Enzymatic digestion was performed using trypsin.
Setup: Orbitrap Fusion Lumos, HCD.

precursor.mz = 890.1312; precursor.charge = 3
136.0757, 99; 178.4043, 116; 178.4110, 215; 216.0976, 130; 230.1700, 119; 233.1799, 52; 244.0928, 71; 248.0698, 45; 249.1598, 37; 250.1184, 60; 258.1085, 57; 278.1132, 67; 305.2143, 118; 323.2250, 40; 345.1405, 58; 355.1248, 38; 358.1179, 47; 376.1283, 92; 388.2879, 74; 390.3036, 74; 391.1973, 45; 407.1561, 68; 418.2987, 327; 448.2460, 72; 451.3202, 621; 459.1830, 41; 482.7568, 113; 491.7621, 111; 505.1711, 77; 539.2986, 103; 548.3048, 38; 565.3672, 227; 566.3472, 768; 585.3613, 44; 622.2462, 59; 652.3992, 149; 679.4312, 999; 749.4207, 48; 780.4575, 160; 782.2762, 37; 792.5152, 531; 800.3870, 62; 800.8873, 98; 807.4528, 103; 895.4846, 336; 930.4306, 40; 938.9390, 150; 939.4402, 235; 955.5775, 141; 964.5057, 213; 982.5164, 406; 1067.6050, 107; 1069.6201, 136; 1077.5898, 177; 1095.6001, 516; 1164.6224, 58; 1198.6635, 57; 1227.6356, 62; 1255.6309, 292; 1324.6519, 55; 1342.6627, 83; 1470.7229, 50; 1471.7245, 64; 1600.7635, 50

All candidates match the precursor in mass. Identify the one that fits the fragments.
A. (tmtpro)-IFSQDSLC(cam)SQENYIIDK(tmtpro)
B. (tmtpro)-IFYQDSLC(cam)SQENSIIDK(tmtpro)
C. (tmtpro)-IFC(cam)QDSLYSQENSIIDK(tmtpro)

A, that is, (tmtpro)-IFSQDSLC(cam)SQENYIIDK(tmtpro).

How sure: confident
Annotated peaks: Imm-Y 136.0757 | internal SQ 216.0976 | internal QD 244.0928 | internal C(cam)S 248.0698 | internal NY-CO 250.1184 | internal QE 258.1085 | internal NY 278.1132 | intact tag 305.2143 | internal SQE 345.1405 | internal C(cam)SQ-H2O 358.1179 | internal C(cam)SQ 376.1283 | a1+ 390.3036 | internal NYI 391.1973 | internal ENY 407.1561 | b1+ 418.2987 | y1+ 451.3202 | internal SQEN 459.1830 | internal C(cam)SQE 505.1711 | b2+ 565.3672 | y2+ 566.3472 | b3+ 652.3992 | y3+ 679.4312 | b4+ 780.4575 | y4+ 792.5152 | b5+ 895.4846 | y5+ 955.5775 | b6-H2O+ 964.5057 | b6+ 982.5164 | a7+ 1067.6050 | y6+ 1069.6201 | b7-H2O+ 1077.5898 | b7+ 1095.6001 | y7+ 1198.6635 | a8+ 1227.6356 | b8+ 1255.6309 | b9-H2O+ 1324.6519 | b9+ 1342.6627 | b10+ 1470.7229 | b10+ isotope 1471.7245